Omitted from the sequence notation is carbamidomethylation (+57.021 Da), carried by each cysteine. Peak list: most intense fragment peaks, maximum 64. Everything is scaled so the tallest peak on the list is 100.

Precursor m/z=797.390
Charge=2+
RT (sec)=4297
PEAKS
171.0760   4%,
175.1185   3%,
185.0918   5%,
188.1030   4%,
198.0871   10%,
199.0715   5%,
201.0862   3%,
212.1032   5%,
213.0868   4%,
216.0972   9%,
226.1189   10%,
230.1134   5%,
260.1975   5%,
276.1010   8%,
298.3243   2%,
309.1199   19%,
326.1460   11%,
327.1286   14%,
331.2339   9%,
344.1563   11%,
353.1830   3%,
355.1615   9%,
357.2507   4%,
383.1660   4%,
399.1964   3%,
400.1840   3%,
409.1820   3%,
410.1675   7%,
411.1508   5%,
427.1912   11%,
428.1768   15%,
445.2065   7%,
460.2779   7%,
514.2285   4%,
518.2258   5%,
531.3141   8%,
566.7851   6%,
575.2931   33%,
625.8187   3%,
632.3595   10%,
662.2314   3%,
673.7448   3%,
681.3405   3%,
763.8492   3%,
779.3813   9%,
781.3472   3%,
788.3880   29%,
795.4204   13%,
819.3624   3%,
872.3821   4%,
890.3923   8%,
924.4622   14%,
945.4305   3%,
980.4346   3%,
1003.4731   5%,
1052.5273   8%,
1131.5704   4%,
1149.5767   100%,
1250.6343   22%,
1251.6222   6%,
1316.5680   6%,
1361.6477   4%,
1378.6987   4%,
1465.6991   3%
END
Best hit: QSQTPQEYTAEAIK
Confidence in the match: 0.99
Modified residues: none; Chemical formula: C68H108N18O26; Calculated monoisotopic mass: 1592.7682 Da; Bonds covered: 12 of 13; Organism: Aquifex aeolicus; Measured neutral mass: 1592.765 Da; Order not fixed by the main ion series: I13-K14
Labelled peaks: [(188.1030, "a2"), (198.0871, "b2-H2O"), (199.0715, "b2-NH3"), (201.0862, "int AE"), (212.1032, "int QT-H2O"), (216.0972, "b2"), (226.1189, "int PQ"), (230.1134, "int QT"), (260.1975, "y2"), (326.1460, "b3-H2O"), (327.1286, "b3-NH3"), (331.2339, "y3"), (344.1563, "b3"), (355.1615, "int PQE"), (427.1912, "b4-H2O"), (428.1768, "b4-NH3"), (445.2065, "b4"), (460.2779, "y4"), (518.2258, "int PQEY"), (531.3141, "y5"), (566.7851, "y10-NH3²⁺"), (575.2931, "y10²⁺"), (625.8187, "y11²⁺"), (632.3595, "y6"), (681.3405, "y12-NH3²⁺"), (781.3472, "b7-H2O"), (788.3880, "precursor-H2O²⁺"), (795.4204, "y7"), (924.4622, "y8"), (1052.5273, "y9"), (1131.5704, "y10-H2O"), (1149.5767, "y10"), (1250.6343, "y11"), (1316.5680, "b12-H2O"), (1361.6477, "y12-NH3"), (1378.6987, "y12"), (1465.6991, "y13")]

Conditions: Sample from Aquifex aeolicus. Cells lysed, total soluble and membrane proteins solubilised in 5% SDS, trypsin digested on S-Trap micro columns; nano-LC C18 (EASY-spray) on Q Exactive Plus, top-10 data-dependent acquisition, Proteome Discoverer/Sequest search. Sample conditions: strain: VF5; material: cells; medium: SME mineral medium with thiosulfate under H2/CO2; time: late exponential phase; extract: total protein extract (5% SDS), S-Trap digestion. The digesting enzyme was trypsin. Acquired with HCD fragmentation.